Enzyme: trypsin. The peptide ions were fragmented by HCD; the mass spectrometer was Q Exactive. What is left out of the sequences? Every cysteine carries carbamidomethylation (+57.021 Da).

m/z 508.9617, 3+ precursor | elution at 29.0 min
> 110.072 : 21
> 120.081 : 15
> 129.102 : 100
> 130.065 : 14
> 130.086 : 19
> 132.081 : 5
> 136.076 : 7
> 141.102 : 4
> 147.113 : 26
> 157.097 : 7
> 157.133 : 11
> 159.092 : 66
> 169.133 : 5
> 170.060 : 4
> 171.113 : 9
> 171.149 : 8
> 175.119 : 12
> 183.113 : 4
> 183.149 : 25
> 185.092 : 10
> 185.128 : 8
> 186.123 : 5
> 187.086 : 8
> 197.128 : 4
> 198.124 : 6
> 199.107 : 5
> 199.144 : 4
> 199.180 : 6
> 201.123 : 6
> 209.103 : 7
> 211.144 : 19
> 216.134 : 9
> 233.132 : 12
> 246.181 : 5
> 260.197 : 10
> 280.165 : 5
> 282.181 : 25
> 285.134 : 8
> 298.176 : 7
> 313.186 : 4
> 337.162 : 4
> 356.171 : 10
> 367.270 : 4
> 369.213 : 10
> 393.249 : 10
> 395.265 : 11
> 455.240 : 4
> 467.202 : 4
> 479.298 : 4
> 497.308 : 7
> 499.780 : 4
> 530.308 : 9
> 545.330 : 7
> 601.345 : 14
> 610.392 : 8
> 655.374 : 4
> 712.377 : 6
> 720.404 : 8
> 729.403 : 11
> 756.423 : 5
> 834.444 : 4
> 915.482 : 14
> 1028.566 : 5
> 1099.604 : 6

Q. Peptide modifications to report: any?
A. No reportable modification.

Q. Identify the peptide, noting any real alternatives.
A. KSPLALWQAHFVK (near certain, 99%)

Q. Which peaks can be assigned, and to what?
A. imm. H at 110.072 | imm. F at 120.081 | y1-H2O at 129.102 | y1-NH3 at 130.086 | y1 at 147.113 | b3++ at 157.097 | int. LA-CO at 157.133 | imm. W at 159.092 | int. PL-CO at 183.149 | int. SP at 185.092 | int. LA at 185.128 | y3++ at 197.128 | b2-H2O at 198.124 | b2-NH3 at 199.107 | int. AH at 209.103 | int. PL at 211.144 | b2 at 216.134 | y2 at 246.181 | int. SPL-H2O at 280.165 | int. PLA at 282.181 | int. HF at 285.134 | int. SPL at 298.176 | b3 at 313.186 | int. QAH at 337.162 | int. AHF at 356.171 | int. SPLA at 369.213 | y3 at 393.249 | int. PLAL at 395.265 | int. AHFV at 455.240 | b5-H2O at 479.298 | b5 at 497.308 | y4 at 530.308 | y5 at 601.345 | b6 at 610.392 | y11++ at 655.374 | y6-NH3 at 712.377 | y6 at 729.403 | y7 at 915.482 | y8 at 1028.566 | y9 at 1099.604

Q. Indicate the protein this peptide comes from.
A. Porphobilinogen deaminase (hemC, B6EPK1), residues 13 to 25.

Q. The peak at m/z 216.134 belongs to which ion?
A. m/z 216.134, ion b2, the first 2 residues (KS), charge 1+.

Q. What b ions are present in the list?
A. b2, b3, b5 and b6.

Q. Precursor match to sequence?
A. The calculated m/z equals 508.9610; accordingly, the error equals +1.3 ppm.